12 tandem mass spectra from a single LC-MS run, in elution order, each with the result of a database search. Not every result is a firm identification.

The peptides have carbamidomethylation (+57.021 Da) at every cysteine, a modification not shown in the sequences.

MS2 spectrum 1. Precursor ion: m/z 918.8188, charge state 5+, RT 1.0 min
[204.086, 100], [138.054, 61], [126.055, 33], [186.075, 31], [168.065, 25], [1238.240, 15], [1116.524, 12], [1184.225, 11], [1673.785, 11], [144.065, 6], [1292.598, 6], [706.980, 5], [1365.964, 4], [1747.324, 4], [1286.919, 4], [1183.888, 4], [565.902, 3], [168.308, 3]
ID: unassigned

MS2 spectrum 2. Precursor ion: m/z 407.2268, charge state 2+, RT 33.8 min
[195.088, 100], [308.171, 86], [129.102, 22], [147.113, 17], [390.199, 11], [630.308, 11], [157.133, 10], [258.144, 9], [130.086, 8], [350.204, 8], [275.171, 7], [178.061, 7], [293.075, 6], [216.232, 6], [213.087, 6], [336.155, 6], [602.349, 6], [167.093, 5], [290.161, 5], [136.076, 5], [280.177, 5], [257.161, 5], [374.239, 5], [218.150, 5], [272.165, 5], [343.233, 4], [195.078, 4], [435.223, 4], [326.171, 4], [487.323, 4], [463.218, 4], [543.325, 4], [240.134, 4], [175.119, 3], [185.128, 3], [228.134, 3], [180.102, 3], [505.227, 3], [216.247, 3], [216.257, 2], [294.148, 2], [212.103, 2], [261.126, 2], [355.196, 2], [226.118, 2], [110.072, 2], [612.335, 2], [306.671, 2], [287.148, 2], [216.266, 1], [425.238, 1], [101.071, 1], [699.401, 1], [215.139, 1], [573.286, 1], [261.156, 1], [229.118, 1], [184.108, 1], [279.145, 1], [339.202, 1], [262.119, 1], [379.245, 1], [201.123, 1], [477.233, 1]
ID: NPDIVQK
Match confidence: 0.95
Molecular formula: C35H60N10O12 | Intensity explained: 22%
Peak identities:
101.07: imm Q
129.10: y1-H2O
130.09: y1-NH3
147.11: y1
184.11: a2
195.08: b2-NH3
212.10: b2
257.16: y2-H2O
258.14: y2-NH3
275.17: y2
350.20: y6(2+)
374.24: y3
487.32: y4
602.35: y5
699.40: y6

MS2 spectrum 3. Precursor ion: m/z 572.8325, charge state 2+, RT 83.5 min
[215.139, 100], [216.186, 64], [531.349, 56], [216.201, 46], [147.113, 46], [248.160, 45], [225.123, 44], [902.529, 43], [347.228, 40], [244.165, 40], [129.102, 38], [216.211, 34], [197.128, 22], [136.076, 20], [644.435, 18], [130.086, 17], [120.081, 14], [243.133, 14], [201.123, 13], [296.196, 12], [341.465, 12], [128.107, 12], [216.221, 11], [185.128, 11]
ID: ELGSNIAIVTK
Match confidence: 0.98
Molecular formula: C50H89N13O17 | Intensity explained: 63%
Peak identities:
129.10: y1-H2O
130.09: y1-NH3
147.11: y1
185.13: internal-IA
201.12: internal-VT
215.14: a2
225.12: b2-H2O
243.13: b2
248.16: y2
347.23: y3
531.35: y5
644.44: y6
902.53: y9

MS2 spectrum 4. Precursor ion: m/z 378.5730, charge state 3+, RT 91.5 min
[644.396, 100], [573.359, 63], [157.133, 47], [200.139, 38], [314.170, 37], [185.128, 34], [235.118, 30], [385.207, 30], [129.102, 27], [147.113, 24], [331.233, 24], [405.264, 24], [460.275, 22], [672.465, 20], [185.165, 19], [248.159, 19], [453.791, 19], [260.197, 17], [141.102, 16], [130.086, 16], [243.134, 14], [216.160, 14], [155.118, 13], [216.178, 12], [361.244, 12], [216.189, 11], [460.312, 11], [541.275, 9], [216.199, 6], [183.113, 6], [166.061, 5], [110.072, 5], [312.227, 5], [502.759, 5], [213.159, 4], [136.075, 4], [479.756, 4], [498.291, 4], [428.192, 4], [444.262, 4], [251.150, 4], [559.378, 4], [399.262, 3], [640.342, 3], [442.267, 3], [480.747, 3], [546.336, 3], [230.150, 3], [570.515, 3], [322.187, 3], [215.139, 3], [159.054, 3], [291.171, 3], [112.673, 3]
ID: NIPHIVVLTK
Match confidence: 0.99
Molecular formula: C53H92N14O13 | Intensity explained: 28%
Peak identities:
110.07: imm H
129.10: y1-H2O
130.09: y1-NH3
147.11: y1
200.14: a2
230.15: y2-H2O
248.16: y2
312.23: internal-IVV
361.24: y3
405.26: y7(2+)
453.79: y8(2+)
460.31: y4
546.34: internal-PHIVV
559.38: y5
672.47: y6

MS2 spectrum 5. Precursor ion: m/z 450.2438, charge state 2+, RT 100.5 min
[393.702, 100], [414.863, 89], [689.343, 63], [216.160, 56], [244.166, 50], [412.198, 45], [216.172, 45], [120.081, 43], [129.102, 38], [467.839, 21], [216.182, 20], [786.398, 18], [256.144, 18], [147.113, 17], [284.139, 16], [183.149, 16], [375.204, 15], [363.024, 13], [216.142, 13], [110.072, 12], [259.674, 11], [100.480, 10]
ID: LPWQMPK
Match confidence: 0.90
Molecular formula: C43H66N10O9S | Intensity explained: 50%
Peak identities:
129.10: y1-H2O
147.11: y1
183.15: a2
244.17: y2
375.20: y3
393.70: y6(2+)
412.20: internal-PWQ
689.34: y5
786.40: y6

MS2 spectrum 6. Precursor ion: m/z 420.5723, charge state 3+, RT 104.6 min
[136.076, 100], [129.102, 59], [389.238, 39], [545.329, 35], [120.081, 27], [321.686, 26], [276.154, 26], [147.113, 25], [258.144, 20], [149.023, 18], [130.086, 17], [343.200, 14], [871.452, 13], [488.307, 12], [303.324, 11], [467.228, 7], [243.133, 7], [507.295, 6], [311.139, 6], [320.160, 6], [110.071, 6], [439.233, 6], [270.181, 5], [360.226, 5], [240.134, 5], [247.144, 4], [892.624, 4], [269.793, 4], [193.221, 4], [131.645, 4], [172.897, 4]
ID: IKFYYGVLEK
Match confidence: 0.98
Molecular formula: C63H94N12O15 | Intensity explained: 77%
Peak identities:
120.08: imm F
129.10: y1-H2O
130.09: y1-NH3
136.08: imm Y
147.11: y1
243.13: internal-LE
258.14: y2-H2O
270.18: internal-GVL
276.15: y2
311.14: internal-FY
320.16: internal-YGV
389.24: y3
439.23: internal-KFY
488.31: y4
545.33: y5
871.45: y7

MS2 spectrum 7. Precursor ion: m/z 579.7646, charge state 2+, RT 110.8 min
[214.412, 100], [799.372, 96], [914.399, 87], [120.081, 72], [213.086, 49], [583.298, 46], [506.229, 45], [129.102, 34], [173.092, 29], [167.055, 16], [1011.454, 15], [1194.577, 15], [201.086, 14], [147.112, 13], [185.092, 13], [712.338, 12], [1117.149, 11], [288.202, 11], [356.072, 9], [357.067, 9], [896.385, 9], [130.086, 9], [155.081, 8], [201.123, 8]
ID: FPDSEGFFGR
Match confidence: 0.98
Molecular formula: C54H71N13O16 | Intensity explained: 61%
Peak identities:
120.08: imm F
185.09: internal-PD-CO
213.09: internal-PD
506.23: y9(2+)
583.30: y5
712.34: y6
799.37: y7
896.39: y8-H2O
914.40: y8
1011.45: y9

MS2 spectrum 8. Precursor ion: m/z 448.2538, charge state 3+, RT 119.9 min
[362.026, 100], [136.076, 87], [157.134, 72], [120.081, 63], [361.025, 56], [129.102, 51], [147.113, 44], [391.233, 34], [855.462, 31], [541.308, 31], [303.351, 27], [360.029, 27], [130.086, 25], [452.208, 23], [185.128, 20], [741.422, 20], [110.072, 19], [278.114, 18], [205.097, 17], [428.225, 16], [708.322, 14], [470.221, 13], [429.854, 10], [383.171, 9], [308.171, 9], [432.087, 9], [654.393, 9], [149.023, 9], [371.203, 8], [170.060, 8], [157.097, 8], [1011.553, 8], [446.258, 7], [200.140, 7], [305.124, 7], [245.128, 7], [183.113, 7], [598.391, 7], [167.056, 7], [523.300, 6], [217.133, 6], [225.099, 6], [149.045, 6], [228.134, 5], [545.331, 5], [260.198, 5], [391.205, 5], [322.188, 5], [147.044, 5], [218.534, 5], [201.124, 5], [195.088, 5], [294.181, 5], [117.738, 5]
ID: ALFGVNSILGHSK
Match confidence: 0.99
Molecular formula: C61H99N17O17 | Intensity explained: 42%
Peak identities:
110.07: imm H
120.08: imm F
129.10: y1-H2O
130.09: y1-NH3
147.11: y1
157.13: a2
185.13: b2
308.17: internal-LGH
371.20: y3
428.23: y4
523.30: y5-H2O
541.31: y5
654.39: y6
741.42: y7
855.46: y8
1011.55: y10

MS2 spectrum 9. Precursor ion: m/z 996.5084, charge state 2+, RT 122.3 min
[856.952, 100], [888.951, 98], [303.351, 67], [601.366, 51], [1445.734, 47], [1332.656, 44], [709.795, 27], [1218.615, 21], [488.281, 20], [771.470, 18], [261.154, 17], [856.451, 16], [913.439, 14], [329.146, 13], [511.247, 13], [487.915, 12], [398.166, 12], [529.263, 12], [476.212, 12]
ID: GSTTSIINGCTEGIINLNK
Match confidence: 0.90
Molecular formula: C82H142N24O31S | Intensity explained: 40%
Peak identities:
261.15: y2
329.15: b4-H2O
488.28: y4
529.26: b6-H2O
601.37: y5
771.47: y7
1218.62: y11
1332.66: y12
1445.73: y13

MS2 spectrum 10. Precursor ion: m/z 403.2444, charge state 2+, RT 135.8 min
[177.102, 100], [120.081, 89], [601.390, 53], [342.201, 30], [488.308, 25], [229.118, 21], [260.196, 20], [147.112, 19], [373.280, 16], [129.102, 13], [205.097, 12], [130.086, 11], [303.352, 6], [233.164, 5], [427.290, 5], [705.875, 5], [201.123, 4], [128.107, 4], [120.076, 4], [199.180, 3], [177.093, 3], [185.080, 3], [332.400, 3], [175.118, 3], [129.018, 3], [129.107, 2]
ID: GFLDLLK
Match confidence: 0.90
Molecular formula: C39H64N8O10 | Intensity explained: 89%
Peak identities:
120.08: imm F
129.10: y1-H2O
130.09: y1-NH3
147.11: y1
177.10: a2
201.12: internal-LD-CO
205.10: b2
229.12: internal-LD
260.20: y2
342.20: internal-LDL
373.28: y3
488.31: y4
601.39: y5

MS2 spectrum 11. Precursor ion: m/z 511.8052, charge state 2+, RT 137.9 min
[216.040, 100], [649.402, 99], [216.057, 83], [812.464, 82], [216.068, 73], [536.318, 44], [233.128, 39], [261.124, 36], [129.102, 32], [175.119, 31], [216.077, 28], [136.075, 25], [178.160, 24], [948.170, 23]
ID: LPYLTFLR
Match confidence: 0.95
Molecular formula: C51H79N11O11 | Intensity explained: 39%
Peak identities:
136.08: imm Y
175.12: y1
536.32: y4
649.40: y5
812.46: y6

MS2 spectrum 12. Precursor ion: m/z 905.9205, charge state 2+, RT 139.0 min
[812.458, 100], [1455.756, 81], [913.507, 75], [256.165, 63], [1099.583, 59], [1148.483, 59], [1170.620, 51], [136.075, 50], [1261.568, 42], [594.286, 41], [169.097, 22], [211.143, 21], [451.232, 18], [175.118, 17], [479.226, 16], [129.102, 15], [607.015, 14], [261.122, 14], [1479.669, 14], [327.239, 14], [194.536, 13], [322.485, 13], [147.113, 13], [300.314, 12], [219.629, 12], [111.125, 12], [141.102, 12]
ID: APYFAIYEFDGNEFK
Match confidence: 0.98
Molecular formula: C88H115N17O25 | Intensity explained: 34%
Peak identities:
129.10: y1-H2O
136.08: imm Y
141.10: a2
147.11: y1
169.10: b2
451.23: a4
479.23: b4
594.29: y5
1148.48: y9
1261.57: y10
1479.67: y12

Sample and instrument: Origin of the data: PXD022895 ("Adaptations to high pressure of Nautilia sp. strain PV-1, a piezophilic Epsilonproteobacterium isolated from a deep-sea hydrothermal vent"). The sample derives from Nautilia sp. PV-1. The sample: strain: PV-1; material: cells; genome: NZ_CP026530. The digesting enzyme was trypsin. Instrument | Q Exactive HF.